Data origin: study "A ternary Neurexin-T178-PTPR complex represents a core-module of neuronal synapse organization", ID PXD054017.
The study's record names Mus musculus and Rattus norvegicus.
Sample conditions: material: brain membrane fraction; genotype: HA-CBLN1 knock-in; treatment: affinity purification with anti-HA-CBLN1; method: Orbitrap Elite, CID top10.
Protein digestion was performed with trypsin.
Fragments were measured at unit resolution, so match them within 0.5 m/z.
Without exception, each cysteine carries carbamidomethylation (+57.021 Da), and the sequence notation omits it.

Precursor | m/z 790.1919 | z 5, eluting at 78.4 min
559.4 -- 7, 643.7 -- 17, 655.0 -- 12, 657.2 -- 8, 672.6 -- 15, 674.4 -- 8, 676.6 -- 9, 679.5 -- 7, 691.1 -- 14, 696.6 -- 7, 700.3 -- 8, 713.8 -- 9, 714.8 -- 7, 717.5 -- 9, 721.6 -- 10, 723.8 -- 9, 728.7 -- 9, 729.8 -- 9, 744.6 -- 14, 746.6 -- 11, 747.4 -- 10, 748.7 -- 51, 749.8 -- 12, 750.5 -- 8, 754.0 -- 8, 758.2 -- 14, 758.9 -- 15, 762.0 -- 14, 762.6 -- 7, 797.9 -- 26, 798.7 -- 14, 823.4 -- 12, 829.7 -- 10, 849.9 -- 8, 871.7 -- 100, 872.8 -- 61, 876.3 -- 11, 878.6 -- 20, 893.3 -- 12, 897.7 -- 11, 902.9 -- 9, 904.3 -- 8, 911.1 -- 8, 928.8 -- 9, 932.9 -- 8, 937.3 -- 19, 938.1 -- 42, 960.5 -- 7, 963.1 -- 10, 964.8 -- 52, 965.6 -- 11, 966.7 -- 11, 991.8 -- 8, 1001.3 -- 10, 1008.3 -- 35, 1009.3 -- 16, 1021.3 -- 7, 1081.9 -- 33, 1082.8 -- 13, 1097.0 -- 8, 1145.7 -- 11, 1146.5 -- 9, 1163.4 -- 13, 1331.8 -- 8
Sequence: VTCVVVDISKDDPEVQFSWFVDDVEVHTAQTKPR with an M+1 precursor, probability 90%
Modified residues: only the fixed ones
Molecular formula: C175H269N45O57S
Calculated mass: 3944.9255 Da
Backbone bonds with an ion: 11 of 33
Precursor neutral mass: 3945.923 Da (M+1 peak)
Peak assignments: 700.3: y6, 748.7: y13²⁺, 871.7: y15²⁺, 964.8: y16²⁺, 1008.3: y17²⁺, 672.6: y17³⁺, 1081.9: y18²⁺, 721.6: y18³⁺, 1145.7: y19²⁺, 911.1: y23³⁺, 1097.0: y28³⁺, 559.4: b5, 1331.8: b12